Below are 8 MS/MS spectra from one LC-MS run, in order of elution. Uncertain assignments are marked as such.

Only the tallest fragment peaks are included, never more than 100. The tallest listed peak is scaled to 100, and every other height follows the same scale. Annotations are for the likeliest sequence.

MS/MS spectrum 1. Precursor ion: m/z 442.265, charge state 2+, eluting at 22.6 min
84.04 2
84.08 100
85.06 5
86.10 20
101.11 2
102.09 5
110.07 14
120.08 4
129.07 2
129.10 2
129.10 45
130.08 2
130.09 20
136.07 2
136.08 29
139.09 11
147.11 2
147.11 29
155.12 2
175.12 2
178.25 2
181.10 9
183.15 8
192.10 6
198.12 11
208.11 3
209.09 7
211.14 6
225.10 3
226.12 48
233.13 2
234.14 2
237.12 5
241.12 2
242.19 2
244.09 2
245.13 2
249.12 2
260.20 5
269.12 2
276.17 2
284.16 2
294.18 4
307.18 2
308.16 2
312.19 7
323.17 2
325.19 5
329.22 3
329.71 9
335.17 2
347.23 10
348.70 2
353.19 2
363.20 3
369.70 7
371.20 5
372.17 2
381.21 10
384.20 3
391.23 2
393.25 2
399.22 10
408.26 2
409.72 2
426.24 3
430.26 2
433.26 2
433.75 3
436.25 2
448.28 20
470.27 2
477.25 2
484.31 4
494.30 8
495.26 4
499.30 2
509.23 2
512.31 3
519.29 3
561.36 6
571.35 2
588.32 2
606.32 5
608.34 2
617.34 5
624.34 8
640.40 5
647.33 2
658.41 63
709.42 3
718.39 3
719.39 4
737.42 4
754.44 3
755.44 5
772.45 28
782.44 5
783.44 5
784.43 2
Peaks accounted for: nothing assigned
Peptide call: not identified

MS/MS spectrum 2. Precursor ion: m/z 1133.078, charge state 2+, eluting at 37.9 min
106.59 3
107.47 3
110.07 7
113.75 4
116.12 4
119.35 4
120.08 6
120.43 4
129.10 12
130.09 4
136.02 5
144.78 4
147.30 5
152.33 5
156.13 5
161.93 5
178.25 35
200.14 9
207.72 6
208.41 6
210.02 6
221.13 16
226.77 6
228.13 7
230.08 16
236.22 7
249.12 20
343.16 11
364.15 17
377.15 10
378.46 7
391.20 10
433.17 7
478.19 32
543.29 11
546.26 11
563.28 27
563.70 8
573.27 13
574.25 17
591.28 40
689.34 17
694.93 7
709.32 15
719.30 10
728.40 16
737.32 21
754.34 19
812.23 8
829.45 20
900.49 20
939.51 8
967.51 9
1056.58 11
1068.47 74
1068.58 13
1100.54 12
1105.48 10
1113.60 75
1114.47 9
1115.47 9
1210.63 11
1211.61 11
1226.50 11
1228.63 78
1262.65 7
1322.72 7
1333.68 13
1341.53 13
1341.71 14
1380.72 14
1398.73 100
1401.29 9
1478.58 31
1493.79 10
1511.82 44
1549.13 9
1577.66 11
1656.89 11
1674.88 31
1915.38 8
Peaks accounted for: nothing assigned
Peptide call: none found

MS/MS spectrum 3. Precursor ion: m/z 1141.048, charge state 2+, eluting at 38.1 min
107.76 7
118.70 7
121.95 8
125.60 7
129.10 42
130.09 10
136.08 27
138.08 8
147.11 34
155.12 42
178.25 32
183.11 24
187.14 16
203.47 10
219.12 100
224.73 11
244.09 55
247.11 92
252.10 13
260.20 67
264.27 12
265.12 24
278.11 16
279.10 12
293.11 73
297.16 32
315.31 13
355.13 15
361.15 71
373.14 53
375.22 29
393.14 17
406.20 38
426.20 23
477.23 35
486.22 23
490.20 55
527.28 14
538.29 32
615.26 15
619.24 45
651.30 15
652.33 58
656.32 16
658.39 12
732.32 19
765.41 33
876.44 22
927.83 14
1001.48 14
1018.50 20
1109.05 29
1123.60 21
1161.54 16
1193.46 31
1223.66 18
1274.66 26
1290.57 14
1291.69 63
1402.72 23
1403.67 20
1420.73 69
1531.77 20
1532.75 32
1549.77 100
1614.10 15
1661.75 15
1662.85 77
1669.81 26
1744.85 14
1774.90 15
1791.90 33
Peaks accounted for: 147.11 -> y1, 260.20 -> y2, 375.22 -> y3, 538.29 -> y4, 652.33 -> y5, 765.41 -> y6, 1123.60 -> y9, 1291.69 -> y11, 1420.73 -> y12, 1549.77 -> y13, 1662.85 -> y14, 1791.90 -> y15, 247.11 -> b2, 361.15 -> b3, 490.20 -> b4, 619.24 -> b5, 732.32 -> b6, 129.10 -> y1-H2O, 130.09 -> y1-NH3, 876.44 -> y7-H2O, 1274.66 -> y11-NH3, 1402.72 -> y12-H2O, 1531.77 -> y13-H2O, 1532.75 -> y13-NH3, 183.11 -> b2-CH4SO, 297.16 -> b3-CH4SO, 426.20 -> b4-CH4SO, 219.12 -> a2, 1109.05 -> prec-CH4SO++, 244.09 -> internal NE, 278.11 -> internal NY, 279.10 -> internal YD, 355.13 -> internal NEE-H2O, 373.14 -> internal NEE, 393.14 -> internal NYD, 486.22 -> internal NEEL, 136.08 -> imm. Y
Peptide call: M[Oxidation]VNEELEES[Dehydrated]VTKELNYDLK (prob. 75%) / M[Oxidation]VNEELEESVTKE[Dehydrated]LNYDLK (prob. 10%)
The peaks do not settle the modification site.

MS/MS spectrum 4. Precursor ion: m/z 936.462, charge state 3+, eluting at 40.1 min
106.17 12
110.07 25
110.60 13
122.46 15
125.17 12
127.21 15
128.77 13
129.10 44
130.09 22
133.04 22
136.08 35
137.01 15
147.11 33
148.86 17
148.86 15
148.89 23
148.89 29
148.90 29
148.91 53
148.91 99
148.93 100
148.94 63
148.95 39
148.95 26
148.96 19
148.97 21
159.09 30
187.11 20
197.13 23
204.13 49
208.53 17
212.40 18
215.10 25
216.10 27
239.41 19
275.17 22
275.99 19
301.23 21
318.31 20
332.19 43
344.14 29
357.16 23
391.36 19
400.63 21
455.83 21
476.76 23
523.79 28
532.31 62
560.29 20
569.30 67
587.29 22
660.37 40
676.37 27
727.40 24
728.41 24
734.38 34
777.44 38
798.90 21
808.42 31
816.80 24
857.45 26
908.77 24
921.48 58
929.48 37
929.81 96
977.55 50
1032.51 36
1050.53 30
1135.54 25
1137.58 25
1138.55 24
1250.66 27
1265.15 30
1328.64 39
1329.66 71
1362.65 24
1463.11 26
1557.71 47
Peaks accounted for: 147.11 -> y1, 275.17 -> y3, 332.19 -> y4, 532.31 -> y6, 660.37 -> y7, 921.48 -> y9, 1557.71 -> y14, 777.44 -> b7, 977.55 -> b9, 1137.58 -> b10, 569.30 -> b10++, 1250.66 -> b11, 676.37 -> b12++, 1138.55 -> b19++, 129.10 -> y1-H2O, 130.09 -> y1-NH3, 1032.51 -> y10-NH3, 560.29 -> b10-H2O++, 110.07 -> imm. H, 133.04 -> imm. C(cam), 136.08 -> imm. Y
Peptide call: KVGQHNISLC[Carbamidomethyl]ITEDYQNFQSLGGAK (prob. 90%)
PTMs: carbamidomethylation on C10
Calculated mass: 2806.3708 Da
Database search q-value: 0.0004

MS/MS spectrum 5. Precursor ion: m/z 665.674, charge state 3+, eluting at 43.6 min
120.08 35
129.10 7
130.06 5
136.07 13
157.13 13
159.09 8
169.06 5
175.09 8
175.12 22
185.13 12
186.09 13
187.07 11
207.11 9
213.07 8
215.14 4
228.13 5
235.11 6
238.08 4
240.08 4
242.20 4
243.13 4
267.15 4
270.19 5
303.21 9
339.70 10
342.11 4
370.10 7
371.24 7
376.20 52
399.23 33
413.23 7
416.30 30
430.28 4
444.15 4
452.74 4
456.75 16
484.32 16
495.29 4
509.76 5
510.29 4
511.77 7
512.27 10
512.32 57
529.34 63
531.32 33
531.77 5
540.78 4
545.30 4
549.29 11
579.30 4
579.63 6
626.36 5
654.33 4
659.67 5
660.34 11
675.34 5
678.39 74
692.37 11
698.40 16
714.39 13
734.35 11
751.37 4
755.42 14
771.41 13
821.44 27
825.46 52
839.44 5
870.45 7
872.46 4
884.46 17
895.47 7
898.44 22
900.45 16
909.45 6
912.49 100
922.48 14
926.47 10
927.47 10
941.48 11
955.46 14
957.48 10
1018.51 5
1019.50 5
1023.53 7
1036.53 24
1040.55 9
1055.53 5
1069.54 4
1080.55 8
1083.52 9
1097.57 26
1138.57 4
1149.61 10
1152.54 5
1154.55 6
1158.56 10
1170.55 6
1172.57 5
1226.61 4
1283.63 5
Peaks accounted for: 175.12 -> y1, 430.28 -> y3, 545.30 -> y4, 692.37 -> y5, 839.44 -> y6, 926.47 -> y7, 270.19 -> b2, 399.23 -> b3, 512.32 -> b4, 698.40 -> b5, 755.42 -> b6, 884.46 -> b7, 941.48 -> b8, 1069.54 -> b9, 675.34 -> y5-NH3, 909.45 -> y7-NH3, 495.29 -> b4-NH3, 1138.57 -> b10-H2O, 242.20 -> a2, 371.24 -> a3, 484.32 -> a4, 659.67 -> prec-H2O+++, 120.08 -> imm. F, 159.09 -> imm. W, 927.47 -> y7 M+1
Peptide call: RIELWGEGQSFFDVK[Formyl]R (prob. 80%)

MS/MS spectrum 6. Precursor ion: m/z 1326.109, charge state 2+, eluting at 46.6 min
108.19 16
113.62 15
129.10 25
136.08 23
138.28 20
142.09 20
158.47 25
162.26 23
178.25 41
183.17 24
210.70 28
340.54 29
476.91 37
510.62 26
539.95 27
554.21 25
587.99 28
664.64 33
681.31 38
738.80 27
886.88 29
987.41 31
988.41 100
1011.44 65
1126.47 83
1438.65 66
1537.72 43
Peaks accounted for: 681.31 -> y5, 1011.44 -> y8, 1126.47 -> y9, 1438.65 -> y12, 1537.72 -> y13, 129.10 -> y1-H2O
Peptide call: GGVVDQQDDSLVALQN[Deamidated]GC[Carbamidomethyl]IC[Carbamidomethyl]C[Carbamidomethyl]TLK (prob. 60%)

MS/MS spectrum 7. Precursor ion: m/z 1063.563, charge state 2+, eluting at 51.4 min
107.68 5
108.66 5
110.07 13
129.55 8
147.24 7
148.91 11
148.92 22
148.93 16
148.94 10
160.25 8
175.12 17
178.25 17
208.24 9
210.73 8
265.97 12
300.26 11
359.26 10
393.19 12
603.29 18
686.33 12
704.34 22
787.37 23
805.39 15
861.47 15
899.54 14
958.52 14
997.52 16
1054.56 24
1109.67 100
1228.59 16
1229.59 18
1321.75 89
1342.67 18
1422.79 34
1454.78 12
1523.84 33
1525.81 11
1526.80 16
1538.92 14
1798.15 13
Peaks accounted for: 175.12 -> y1, 899.54 -> y8, 1109.67 -> y10, 1321.75 -> y12, 1422.79 -> y13, 1523.84 -> y14, 958.52 -> y18++, 603.29 -> b6, 704.34 -> b7, 805.39 -> b8, 686.33 -> b7-H2O, 787.37 -> b8-H2O, 1054.56 -> prec-H2O++, 393.19 -> internal PASH, 110.07 -> imm. H
Peptide call: [Glu->pyro-Glu]-EVPASHTTPDPIELNALLAR (prob. 40%)

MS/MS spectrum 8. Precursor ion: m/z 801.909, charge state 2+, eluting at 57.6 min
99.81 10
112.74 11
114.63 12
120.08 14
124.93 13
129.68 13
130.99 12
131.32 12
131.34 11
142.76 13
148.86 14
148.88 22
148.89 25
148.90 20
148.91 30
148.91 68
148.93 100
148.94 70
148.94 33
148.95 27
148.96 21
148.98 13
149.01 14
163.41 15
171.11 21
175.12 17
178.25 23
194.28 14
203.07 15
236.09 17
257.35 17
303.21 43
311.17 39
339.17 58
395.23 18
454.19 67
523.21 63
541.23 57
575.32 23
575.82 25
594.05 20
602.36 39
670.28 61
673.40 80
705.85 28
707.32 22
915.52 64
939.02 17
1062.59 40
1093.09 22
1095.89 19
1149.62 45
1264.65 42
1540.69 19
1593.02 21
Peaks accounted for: 303.21 -> y2, 602.36 -> y5, 673.40 -> y6, 915.52 -> y8, 1062.59 -> y9, 1149.62 -> y10, 575.32 -> y10++, 1264.65 -> y11, 339.17 -> b3, 454.19 -> b4, 541.23 -> b5, 523.21 -> b5-H2O, 670.28 -> b6-H2O, 311.17 -> a3, 203.07 -> internal DS, 120.08 -> imm. F
Peptide call: [Glu->pyro-Glu]-ENIDSFIEAALDRK (prob. 75%)

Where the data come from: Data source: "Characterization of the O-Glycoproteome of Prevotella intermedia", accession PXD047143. The material is from Prevotella intermedia ATCC 25611 = DSM 20706. The proteins had been digested by trypsin. Instrument of acquisition: Orbitrap Fusion Lumos.